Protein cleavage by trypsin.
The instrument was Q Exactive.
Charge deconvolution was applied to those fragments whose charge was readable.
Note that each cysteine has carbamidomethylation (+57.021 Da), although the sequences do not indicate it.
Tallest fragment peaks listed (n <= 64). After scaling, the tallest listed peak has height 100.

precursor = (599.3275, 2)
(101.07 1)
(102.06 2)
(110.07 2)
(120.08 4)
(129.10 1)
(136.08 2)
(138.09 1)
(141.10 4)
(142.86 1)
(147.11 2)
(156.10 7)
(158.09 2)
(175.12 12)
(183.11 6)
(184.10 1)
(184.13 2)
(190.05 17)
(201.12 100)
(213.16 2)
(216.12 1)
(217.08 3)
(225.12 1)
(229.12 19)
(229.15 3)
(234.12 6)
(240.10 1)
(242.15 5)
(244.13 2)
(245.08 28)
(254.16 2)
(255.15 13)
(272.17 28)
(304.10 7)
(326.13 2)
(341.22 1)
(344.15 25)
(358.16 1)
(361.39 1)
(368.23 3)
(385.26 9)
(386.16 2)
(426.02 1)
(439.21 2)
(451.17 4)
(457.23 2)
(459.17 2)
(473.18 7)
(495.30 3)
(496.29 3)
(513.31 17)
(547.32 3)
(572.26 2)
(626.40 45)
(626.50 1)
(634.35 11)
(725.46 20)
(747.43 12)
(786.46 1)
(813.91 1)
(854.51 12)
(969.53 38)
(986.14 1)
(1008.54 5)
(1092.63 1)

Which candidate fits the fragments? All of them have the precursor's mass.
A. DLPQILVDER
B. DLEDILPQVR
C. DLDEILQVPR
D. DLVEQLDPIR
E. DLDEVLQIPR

DLDEVLQIPR, listed as E. Matched b and y ions: 3 for A, 6 for B, 8 for C, 5 for D and 12 for E.

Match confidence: confident, 99%
Ion assignments: y1 at 175.12 | y2 at 272.17 | y3 at 385.26 | y4 at 513.31 | y5 at 626.40 | y6 at 725.46 | y7 at 854.51 | y8 at 969.53 | b2 at 229.12 | b3 at 344.15 | b4 at 473.18 | b5 at 572.26 | y1-NH3 at 158.09 | y2-NH3 at 255.15 | y3-NH3 at 368.23 | y4-H2O at 495.30 | y4-NH3 at 496.29 | b3-H2O at 326.13 | a2 at 201.12 | int(VL) at 213.16 | int(DE-CO) at 217.08 | int(LQ) at 242.15 | int(DE) at 245.08 | int(VLQ) at 341.22 | int(LDEV) at 457.23 | Q immonium at 101.07 | E immonium at 102.06